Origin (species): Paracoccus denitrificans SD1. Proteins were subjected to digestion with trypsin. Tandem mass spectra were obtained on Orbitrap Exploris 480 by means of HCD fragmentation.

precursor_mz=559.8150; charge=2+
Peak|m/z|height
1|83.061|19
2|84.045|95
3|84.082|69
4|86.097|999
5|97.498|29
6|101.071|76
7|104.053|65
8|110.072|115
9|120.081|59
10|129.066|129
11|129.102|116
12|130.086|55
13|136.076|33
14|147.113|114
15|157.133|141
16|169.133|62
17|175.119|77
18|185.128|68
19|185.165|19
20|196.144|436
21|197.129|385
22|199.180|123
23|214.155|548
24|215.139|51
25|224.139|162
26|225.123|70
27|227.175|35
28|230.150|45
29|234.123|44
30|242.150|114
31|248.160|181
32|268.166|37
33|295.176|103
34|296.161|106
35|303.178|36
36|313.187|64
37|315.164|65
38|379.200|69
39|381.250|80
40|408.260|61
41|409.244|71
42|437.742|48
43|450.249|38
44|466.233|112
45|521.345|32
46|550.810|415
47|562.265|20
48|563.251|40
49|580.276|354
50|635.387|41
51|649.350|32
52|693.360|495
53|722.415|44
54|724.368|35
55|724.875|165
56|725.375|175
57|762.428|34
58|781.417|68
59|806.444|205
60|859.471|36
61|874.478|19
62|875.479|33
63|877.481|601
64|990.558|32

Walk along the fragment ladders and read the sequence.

The precursor has m/z 559.8150 and charge 2+, which gives a neutral mass of 1117.615 Da.

y-ion series, C-terminus onward, starting at 19.018 (water plus a proton):
y1 147.113: +128.095 = K
y2 248.160: +101.047 = T
y3 379.200: +131.040 = M
y4 466.233: +87.033 = S
y5 580.276: +114.043 = N
y6 693.360: +113.084 = L/I
y7 806.444: +113.084 = L/I
y8 877.481: +71.037 = A
y9 990.558: +113.077 = L/I
Final y -> MH+: 128.06 = Q

Here is the b series, read from the N-terminus and starting from a proton (1.007):
b2 242.150: +241.143 = a gap that fits L/I + Q (order open)
b3 313.187: +71.037 = A

The sequence assigned to this spectrum is QIALINSMTK, and its computed mass is 1117.617 Da. The mass differences alone cannot distinguish L from I.

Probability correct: 99%
Peaks accounted for: 86.097 (L/I immonium), 877.481 (y8), 214.155 (a2), 693.360 (y6), 550.810 (prec-H2O^2), 580.276 (y5), 806.444 (y7), 248.160 (y2), 224.139 (b2-H2O), 157.133 (internal IA-CO), 199.180 (internal LI-CO), 129.102 (y1-H2O), 147.113 (y1), 242.150 (b2), 466.233 (y4), 296.161 (b3-NH3), 295.176 (b3-H2O), 84.045 (Q-NH3 immonium), 101.071 (a1), 409.244 (b4-NH3), 225.123 (b2-NH3), 379.200 (y3), 84.082 (K-NH3 immonium), 185.128 (internal IA), 104.053 (M immonium), 315.164 (internal INS), 313.187 (b3), 408.260 (b4-H2O), 130.086 (y1-NH3), 230.150 (y2-H2O), 722.415 (b7-H2O), 635.387 (b6-H2O), 563.251 (y5-NH3), 859.471 (y8-H2O), 227.175 (internal LI), 521.345 (b5-H2O), 990.558 (y9), 562.265 (y5-H2O)